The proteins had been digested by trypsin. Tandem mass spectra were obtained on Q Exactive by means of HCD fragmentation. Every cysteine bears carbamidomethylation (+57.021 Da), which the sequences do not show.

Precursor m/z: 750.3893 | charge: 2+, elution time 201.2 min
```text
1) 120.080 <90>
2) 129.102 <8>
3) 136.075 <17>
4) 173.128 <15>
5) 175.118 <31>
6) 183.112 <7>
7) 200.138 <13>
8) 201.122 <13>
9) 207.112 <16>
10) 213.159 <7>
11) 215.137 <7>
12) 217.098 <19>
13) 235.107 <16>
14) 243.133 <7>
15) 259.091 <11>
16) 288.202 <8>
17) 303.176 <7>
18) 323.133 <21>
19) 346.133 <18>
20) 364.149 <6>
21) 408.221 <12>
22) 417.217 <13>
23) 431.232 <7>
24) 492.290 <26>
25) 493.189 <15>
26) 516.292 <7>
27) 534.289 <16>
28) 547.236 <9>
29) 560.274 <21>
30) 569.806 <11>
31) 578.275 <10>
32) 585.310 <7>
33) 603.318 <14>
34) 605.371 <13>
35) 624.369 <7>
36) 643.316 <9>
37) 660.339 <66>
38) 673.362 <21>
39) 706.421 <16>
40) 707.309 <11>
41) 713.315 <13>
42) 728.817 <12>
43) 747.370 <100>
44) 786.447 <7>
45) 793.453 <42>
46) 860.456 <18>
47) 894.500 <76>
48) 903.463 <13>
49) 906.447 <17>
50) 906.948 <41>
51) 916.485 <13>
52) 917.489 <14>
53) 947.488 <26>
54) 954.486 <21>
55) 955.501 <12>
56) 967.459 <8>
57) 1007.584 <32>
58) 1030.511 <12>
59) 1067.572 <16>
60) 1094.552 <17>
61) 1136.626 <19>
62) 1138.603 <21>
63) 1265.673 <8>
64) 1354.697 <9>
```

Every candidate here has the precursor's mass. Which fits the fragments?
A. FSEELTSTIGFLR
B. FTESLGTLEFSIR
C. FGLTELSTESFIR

A, which is FSEELTSTIGFLR. Counting the matched b and y ions gives 13 for A, 3 for B and 2 for C.

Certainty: secure, 99%
Identified fragments:
- y1, 175.12
- y2, 288.20
- y4, 492.29
- y5, 605.37
- y6, 706.42
- y7, 793.45
- y8, 894.50
- y9, 1007.58
- y10, 1136.63
- y11, 1265.67
- b2, 235.11
- b3, 364.15
- b4, 493.19
- b2-H2O, 217.10
- a2, 207.11
- F immonium, 120.08